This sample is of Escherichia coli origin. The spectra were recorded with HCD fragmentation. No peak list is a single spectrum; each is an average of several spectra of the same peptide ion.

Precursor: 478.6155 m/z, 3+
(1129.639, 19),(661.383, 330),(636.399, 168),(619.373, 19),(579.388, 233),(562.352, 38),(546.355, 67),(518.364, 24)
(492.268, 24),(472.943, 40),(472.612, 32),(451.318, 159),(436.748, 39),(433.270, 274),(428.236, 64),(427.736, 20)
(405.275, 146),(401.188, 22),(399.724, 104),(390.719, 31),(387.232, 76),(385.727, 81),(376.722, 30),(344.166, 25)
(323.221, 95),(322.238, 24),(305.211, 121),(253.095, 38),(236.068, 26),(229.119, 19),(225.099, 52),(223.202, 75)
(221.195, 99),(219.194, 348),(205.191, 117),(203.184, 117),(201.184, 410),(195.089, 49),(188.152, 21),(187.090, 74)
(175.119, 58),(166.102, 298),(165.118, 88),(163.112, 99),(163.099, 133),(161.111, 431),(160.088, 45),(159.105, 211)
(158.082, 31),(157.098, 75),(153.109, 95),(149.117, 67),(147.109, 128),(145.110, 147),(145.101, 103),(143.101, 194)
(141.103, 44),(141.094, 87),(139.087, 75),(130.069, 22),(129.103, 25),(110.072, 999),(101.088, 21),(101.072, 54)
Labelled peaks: 451.318 = y1 +K(+304.21) | 636.399 = y3 +GQ | 387.232 = y4++ +H | 433.270 = b1 +(+304.21)-Q | 546.355 = b2 +L | 661.383 = b3 +D | 399.724 = b4++ +H | 428.236 = b5++ +G | 492.268 = b6++ +Q | 562.352 = y2-NH3 | 619.373 = y3-NH3 | 390.719 = b4-H2O++ | 405.275 = a1 | 518.364 = a2 | 472.612 = parent-H2O+++ | 472.943 = parent-NH3+++ | 101.072 = Q immonium | 110.072 = H immonium | 305.211 = whole tag
Suggested sequence: (+304.21)-QLDHGQK(+304.21)
Confidence: confident, 99%
Modifications: an iTRAQ 8-plex tag on the N-terminus and an iTRAQ 8-plex tag on K7 | Molecular formula: C48[13C]14H104N18[15N]2O18 | Calculated mass: 1432.8248 Da | Bond coverage: 6 of 6 | Protein: ATP synthase subunit alpha (atpA, P0ABB0) | Residues: 420-426 | Taxon: Escherichia coli